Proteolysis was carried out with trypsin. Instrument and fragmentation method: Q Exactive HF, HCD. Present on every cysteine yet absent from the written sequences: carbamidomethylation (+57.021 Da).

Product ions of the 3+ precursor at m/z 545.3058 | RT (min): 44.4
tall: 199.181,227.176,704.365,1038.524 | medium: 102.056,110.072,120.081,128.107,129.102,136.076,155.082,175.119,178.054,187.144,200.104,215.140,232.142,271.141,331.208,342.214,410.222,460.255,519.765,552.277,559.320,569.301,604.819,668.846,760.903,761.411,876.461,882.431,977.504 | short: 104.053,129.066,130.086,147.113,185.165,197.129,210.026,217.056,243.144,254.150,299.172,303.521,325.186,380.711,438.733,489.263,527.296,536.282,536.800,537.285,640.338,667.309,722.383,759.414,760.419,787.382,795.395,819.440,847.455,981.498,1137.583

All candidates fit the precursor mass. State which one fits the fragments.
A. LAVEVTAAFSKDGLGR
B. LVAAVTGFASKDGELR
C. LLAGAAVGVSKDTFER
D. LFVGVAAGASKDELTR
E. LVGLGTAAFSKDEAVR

Selected: C, LLAGAAVGVSKDTFER.

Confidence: 99%
Marked peaks: 175.12 y1+; 552.28 y4+; 667.31 y5+; 795.40 y6+; 882.43 y7+; 981.50 y8+; 1038.52 y9+; 519.77 y9++; 1137.58 y10+; 569.30 y10++; 604.82 y11++; 640.34 y12++; 668.85 y13++; 704.37 y14++; 760.90 y15++; 227.18 b2+; 199.18 a2+; 129.07 int AG; 200.10 int AGA; 271.14 int AGAA; 299.17 int GAAV; 102.06 imm. E; 120.08 imm. F; 761.41 y15++ isotope